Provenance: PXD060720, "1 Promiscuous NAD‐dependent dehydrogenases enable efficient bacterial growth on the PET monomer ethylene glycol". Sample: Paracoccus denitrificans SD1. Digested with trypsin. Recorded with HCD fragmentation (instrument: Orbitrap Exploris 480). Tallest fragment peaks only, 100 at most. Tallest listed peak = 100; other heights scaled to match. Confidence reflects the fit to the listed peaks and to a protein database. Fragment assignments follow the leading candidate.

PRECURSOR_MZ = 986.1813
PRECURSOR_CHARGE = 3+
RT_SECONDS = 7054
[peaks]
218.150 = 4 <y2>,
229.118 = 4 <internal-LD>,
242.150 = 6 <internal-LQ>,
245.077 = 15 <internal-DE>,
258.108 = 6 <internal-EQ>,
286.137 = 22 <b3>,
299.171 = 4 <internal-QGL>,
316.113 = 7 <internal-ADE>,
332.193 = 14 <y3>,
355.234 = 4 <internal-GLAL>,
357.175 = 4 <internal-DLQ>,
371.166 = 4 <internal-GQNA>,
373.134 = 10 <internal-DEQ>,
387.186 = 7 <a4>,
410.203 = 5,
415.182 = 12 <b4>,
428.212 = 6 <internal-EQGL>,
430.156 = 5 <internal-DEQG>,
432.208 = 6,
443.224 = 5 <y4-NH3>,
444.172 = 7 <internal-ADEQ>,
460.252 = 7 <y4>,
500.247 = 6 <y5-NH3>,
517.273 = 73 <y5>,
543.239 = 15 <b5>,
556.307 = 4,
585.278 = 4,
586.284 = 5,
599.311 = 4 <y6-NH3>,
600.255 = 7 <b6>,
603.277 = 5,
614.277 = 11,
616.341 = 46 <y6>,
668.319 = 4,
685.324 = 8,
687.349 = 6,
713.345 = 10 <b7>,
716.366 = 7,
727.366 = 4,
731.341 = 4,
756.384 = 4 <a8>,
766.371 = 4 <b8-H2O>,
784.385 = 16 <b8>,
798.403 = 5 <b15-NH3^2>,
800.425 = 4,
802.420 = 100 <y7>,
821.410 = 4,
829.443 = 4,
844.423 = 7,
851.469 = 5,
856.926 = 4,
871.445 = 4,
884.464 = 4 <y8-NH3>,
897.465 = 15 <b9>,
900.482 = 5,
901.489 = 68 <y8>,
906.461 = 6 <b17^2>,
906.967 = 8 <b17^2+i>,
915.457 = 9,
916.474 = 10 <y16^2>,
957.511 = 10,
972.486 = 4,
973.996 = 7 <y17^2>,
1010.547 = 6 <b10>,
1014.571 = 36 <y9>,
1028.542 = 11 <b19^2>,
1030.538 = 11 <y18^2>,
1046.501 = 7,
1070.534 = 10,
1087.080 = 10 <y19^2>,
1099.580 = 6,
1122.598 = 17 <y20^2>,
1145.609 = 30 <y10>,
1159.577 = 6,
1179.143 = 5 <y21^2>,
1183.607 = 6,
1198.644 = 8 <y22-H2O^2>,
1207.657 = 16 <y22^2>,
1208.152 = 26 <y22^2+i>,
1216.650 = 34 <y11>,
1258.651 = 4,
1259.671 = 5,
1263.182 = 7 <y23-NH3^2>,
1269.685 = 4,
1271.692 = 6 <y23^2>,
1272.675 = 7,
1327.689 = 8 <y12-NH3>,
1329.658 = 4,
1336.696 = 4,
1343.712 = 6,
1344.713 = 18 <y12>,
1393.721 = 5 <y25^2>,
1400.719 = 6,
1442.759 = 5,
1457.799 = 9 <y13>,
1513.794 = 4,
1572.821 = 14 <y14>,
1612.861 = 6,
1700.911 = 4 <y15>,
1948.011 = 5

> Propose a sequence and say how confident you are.
* VADEQGLALLDMKDLQAMLVWVGQNAK, firm

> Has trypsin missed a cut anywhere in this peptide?
After K13; 1 in total.

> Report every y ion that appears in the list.
y2, y3, y4, y5, y6, y7, y8, y9, y10, y11, y12, y13, y14, y15, y16, y17, y18, y19, y20, y21, y22, y23 and y25.

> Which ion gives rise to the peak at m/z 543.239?
mz=543.239; ion=b5; description=the first 5 residues (VADEQ), charge 1+

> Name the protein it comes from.
Helicase HerA-like C-terminal domain-containing protein (Pden_1380, A1B1T7), residues 153 to 179.